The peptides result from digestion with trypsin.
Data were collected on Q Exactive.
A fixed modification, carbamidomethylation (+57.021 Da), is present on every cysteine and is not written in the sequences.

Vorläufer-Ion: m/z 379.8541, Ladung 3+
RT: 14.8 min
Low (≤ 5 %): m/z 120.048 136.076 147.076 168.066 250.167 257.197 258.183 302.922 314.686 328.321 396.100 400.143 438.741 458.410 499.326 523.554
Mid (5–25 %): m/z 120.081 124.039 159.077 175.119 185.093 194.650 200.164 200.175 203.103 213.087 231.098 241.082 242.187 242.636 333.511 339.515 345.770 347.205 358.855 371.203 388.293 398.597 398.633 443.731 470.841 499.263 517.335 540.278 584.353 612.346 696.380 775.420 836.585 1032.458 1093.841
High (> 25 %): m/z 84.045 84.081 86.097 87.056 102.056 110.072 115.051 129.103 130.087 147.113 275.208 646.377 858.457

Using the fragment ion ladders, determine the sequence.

Precursor at m/z 379.8541 and 3+, hence neutral mass 1136.540 Da.

y ladder (C-terminus first), start = water + proton (19.018):
y1 147.113: +128.095 = K
y2 275.208: +128.095 = K
y3 388.293: +113.085 = L/I
y4 517.335: +129.042 = E
y5 646.377: +129.042 = E
y6 775.420: +129.043 = E
Delta mass, final y ion to intact peptide (MH+): 362.13 = an unassigned stretch

The steps fix [362.13 Da]EEELKK, where a mass stands for residues that they leave open. Any L could be I.

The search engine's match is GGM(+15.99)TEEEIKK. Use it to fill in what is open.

362.13: GGM(+15.99)T, 362.126 by calculation
Its calculated mass is 1136.538 Da, and the precursor gives 1136.540.

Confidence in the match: almost certain
Interpreted peaks:
immonium E-H2O 84.045
immonium K-NH3 84.081
immonium L/I 86.097
a2 87.056
immonium E 102.056
b2 115.051
y1-H2O 129.103
y1-NH3 130.087
y1 147.113
y3++ 194.650
y4-H2O++ 250.167
y2-H2O 257.197
y2-NH3 258.183
y2 275.208
y5-H2O++ 314.686
y3 388.293
y7++ 438.741
y4-H2O 499.326
y4 517.335
y5 646.377
y6 775.420
y7-H2O 858.457